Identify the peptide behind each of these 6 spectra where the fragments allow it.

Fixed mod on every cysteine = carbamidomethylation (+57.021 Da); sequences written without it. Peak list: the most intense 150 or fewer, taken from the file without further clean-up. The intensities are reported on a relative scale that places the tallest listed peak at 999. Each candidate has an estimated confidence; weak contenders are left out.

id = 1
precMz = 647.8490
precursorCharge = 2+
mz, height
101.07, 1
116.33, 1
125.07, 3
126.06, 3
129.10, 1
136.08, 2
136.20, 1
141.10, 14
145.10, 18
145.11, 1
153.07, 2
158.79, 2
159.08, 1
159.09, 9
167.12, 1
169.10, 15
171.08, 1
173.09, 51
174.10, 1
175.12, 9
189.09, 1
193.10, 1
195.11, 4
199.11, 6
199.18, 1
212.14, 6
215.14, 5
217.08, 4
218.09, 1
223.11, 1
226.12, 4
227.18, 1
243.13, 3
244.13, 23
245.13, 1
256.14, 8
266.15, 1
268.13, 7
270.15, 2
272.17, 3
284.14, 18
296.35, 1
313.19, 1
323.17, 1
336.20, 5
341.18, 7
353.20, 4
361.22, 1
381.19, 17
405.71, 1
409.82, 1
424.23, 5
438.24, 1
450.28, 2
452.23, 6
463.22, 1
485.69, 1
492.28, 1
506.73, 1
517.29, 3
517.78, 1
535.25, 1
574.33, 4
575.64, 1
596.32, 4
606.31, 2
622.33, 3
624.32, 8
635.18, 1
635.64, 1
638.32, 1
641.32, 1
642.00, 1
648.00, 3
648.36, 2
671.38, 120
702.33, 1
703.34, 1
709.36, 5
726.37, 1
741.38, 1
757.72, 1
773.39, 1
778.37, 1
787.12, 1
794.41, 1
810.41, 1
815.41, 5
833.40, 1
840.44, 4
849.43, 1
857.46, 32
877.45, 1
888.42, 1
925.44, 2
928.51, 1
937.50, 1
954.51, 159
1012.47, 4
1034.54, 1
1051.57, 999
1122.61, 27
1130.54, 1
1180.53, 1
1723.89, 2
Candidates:
  TAAPPWPGGVSVR	0.90
Modified residues: none
Source protein: Rab-like protein 6 (RABL6, Q3YEC7)
What each peak is: 141.10 [int AP-CO], 145.10 [a2], 159.09 [imm W], 167.12 [int PP-CO], 169.10 [int AP], 173.09 [b2], 174.10 [b2 M+1], 175.12 [y1], 195.11 [int PP], 226.12 [b3-H2O], 244.13 [b3], 245.13 [b3 M+1], 256.14 [int PW-CO], 266.15 [int APP], 284.14 [int PW], 313.19 [a4], 323.17 [b4-H2O], 336.20 [y7++], 341.18 [b4], 361.22 [y3], 381.19 [int PPW], 438.24 [b5], 452.23 [int APPW], 574.33 [y6], 596.32 [a6], 606.31 [b6-H2O], 624.32 [b6], 671.38 [y7], 840.44 [y8-NH3], 857.46 [y8], 954.51 [y9], 1034.54 [y10-NH3], 1051.57 [y10], 1122.61 [y11]

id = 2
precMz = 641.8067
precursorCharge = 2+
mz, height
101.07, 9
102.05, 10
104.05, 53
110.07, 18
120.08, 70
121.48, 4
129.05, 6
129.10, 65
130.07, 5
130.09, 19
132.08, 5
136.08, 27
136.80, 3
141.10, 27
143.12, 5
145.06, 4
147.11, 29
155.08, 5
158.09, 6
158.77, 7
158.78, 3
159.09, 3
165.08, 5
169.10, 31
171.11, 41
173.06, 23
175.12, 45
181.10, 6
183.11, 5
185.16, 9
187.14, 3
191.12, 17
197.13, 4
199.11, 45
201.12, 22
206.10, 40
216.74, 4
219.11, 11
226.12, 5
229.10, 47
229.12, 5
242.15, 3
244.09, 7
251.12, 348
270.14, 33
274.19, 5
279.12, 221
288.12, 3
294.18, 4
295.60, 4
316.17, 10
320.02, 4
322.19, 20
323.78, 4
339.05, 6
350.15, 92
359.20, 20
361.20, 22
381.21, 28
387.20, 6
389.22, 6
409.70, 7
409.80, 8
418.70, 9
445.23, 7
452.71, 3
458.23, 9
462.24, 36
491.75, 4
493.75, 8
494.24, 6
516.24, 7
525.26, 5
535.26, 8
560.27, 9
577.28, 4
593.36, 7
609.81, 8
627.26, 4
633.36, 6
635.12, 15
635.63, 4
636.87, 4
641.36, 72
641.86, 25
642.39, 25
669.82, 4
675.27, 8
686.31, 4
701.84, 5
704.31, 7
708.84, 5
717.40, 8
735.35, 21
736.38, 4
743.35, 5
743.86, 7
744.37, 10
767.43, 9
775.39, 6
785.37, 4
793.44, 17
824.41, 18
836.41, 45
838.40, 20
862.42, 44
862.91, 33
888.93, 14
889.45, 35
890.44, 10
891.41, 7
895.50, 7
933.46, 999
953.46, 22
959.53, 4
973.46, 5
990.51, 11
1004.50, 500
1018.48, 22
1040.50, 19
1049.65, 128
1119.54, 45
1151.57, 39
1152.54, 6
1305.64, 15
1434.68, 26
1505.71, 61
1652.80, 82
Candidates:
  MFATQTEGELR	0.80
  another sequence or form	0.20
What each peak is: 101.07 [imm Q], 102.05 [imm E], 104.05 [imm M], 120.08 [imm F], 158.09 [y1-NH3], 175.12 [y1], 191.12 [int FA-CO], 219.11 [int FA], 251.12 [a2], 279.12 [b2], 288.12 [int TEG], 350.15 [b3], 458.23 [y8-H2O++], 493.75 [y9-H2O++], 494.24 [y9-NH3++], 933.46 [y8], 1004.50 [y9], 1151.57 [y10]

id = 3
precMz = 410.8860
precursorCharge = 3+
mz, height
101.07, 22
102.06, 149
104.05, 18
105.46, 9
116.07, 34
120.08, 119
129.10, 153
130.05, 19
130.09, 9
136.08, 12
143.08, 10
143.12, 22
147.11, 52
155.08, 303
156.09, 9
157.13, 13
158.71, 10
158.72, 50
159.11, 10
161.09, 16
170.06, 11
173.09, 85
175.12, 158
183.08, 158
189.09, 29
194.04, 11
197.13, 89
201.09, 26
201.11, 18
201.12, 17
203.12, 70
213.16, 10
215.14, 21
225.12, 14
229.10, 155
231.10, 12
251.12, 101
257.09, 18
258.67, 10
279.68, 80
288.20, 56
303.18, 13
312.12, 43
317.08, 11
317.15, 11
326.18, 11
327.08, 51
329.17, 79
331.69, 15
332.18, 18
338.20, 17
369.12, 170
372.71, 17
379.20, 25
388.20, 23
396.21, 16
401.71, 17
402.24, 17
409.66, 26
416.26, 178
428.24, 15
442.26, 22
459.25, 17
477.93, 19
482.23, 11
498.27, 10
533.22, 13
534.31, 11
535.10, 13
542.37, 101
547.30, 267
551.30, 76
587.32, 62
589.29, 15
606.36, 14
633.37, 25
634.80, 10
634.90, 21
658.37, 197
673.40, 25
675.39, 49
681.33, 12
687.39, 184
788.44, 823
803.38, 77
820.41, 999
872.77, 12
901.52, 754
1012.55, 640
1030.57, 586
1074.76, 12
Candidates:
  EAELTEINRR	0.99
Modified residues: none
Source protein: 1-phosphatidylinositol 4,5-bisphosphate phosphodiesterase beta-3 (PLCB3, Q01970)
What each peak is: 102.06 [a1], 173.09 [a2], 175.12 [y1], 183.08 [b2-H2O], 197.13 [int LT-H2O], 201.09 [b2], 215.14 [int LT], 279.68 [y4++], 312.12 [b3-H2O], 428.24 [y3-NH3], 442.26 [y7-H2O++], 551.30 [y9++], 687.39 [y5], 788.44 [y6], 901.52 [y7], 1012.55 [y8-H2O], 1030.57 [y8]

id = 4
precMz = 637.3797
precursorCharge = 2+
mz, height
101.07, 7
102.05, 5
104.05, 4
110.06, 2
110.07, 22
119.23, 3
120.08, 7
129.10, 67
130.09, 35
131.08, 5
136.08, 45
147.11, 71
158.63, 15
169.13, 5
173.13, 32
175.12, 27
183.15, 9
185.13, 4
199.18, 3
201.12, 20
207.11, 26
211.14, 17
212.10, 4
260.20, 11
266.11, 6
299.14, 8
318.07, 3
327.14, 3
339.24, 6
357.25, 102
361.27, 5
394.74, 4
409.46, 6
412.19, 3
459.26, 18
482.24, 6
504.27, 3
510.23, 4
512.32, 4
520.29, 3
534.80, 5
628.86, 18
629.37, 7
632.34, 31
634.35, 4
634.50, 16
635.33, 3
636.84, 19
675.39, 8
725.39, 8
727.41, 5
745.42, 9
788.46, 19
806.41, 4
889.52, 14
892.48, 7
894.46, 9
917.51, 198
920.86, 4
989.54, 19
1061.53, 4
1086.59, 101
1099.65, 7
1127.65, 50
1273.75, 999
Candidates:
  RLEIYLEPLK	0.90
Modified residues: none
Source protein: Protrudin (ZFYVE27, Q5T4F4)
What each peak is: 102.05 [imm E], 129.10 [y1-H2O], 130.09 [y1-NH3], 136.08 [imm Y], 147.11 [y1], 260.20 [y2], 339.24 [y3-H2O], 357.25 [y3], 394.74 [b6++], 459.26 [b7++], 628.86 [prec-NH3++], 675.39 [b5], 745.42 [y6-NH3], 788.46 [b6], 889.52 [a7], 917.51 [b7], 1099.65 [a9], 1127.65 [b9], 1273.75 [prec]

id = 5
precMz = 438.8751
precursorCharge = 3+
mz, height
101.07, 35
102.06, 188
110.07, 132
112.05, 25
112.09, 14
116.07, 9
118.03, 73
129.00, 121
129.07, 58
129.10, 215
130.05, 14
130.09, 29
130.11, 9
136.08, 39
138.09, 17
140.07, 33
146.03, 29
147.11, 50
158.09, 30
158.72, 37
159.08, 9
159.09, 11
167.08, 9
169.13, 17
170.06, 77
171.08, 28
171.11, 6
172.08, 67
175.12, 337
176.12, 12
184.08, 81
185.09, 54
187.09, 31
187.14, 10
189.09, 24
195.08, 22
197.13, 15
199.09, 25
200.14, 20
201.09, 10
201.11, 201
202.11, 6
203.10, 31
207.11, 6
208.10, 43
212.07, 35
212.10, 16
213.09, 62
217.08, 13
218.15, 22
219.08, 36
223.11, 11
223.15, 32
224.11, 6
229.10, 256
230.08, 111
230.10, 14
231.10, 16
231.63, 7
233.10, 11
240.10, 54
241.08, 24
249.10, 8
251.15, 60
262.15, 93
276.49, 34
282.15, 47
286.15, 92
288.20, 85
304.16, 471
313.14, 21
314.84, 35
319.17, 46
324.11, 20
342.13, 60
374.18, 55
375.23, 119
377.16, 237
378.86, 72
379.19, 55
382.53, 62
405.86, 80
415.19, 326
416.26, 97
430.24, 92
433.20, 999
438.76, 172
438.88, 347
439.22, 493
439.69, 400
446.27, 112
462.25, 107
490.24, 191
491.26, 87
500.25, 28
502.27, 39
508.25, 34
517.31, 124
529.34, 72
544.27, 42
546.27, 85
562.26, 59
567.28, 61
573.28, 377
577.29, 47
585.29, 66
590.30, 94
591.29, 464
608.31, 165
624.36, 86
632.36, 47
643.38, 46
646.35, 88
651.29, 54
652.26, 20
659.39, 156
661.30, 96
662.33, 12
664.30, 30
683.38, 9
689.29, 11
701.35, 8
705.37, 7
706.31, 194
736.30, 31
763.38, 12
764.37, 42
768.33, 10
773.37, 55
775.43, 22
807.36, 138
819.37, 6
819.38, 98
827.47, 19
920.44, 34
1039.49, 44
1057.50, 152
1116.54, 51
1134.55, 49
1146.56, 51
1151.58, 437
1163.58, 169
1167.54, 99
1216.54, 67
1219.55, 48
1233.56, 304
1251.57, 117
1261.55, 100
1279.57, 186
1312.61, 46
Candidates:
  QQGTAM(ox)TDKYR	0.60
  another sequence or form	0.40
What each peak is: 101.07 [a1], 112.09 [imm R-NH3], 136.08 [imm Y], 158.09 [y1-NH3], 175.12 [y1], 176.12 [y1 M+1], 240.10 [b2-NH3], 282.15 [y4-H2O++], 286.15 [a3], 415.19 [b4], 433.20 [prec-NH3+++]

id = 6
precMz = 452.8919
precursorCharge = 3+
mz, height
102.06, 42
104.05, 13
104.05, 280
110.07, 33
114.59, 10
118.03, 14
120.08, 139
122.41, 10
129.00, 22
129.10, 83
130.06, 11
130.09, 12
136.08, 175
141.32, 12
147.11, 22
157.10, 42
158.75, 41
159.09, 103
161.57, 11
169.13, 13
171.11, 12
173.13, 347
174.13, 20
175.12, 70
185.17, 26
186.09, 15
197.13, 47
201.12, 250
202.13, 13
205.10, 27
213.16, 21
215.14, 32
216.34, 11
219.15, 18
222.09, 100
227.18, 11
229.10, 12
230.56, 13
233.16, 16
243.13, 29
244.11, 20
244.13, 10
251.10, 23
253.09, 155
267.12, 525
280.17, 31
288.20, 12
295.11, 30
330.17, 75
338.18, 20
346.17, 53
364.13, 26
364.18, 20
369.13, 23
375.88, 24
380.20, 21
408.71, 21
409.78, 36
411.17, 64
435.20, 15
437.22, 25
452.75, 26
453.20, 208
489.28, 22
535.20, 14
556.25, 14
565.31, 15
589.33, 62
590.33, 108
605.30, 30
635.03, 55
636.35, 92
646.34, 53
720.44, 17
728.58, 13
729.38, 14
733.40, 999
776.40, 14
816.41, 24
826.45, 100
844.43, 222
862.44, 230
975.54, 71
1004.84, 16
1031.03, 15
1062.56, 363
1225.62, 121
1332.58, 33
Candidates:
  MYSIEPADRFK	0.99
Modified residues: none
Source protein: Ubiquitin-like modifier-activating enzyme 6 (UBA6, A0AVT1)
What each peak is: 102.06 [imm E], 104.05 [imm M], 120.08 [imm F], 129.10 [y1-H2O], 130.09 [y1-NH3], 136.08 [imm Y], 147.11 [y1], 173.13 [int SI-CO], 174.13 [int SI-CO M+1], 201.12 [int SI], 202.13 [int SI M+1], 215.14 [int IE-CO], 243.13 [int IE], 244.13 [int IE M+1], 251.10 [int YS], 267.12 [a2], 295.11 [b2], 330.17 [int SIE], 346.17 [int YSI-H2O], 364.13 [b3-H2O], 364.18 [int YSI], 565.31 [y4], 636.35 [y5], 733.40 [y6], 844.43 [y7-H2O], 862.44 [y7], 975.54 [y8], 1062.56 [y9], 1225.62 [y10]

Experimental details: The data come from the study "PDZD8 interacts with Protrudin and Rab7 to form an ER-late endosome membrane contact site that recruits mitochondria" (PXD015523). Species sampled: Homo sapiens. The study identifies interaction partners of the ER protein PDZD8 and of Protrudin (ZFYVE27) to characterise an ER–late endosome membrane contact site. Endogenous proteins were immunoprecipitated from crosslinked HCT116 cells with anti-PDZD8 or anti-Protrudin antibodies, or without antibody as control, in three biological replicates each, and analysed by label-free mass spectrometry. DSP-crosslinked HCT116 lysates; antibody pull-down on protein G magnetic beads, on-column trypsin digestion, C18 StageTips; 50 cm PepMap column, 140 min gradient, Q Exactive Plus, data-dependent top-10 HCD; MaxQuant/Andromeda peak lists. For digestion, trypsin was used. Spectra from Q Exactive Plus. Charge deconvolution was applied to those fragments whose charge was readable.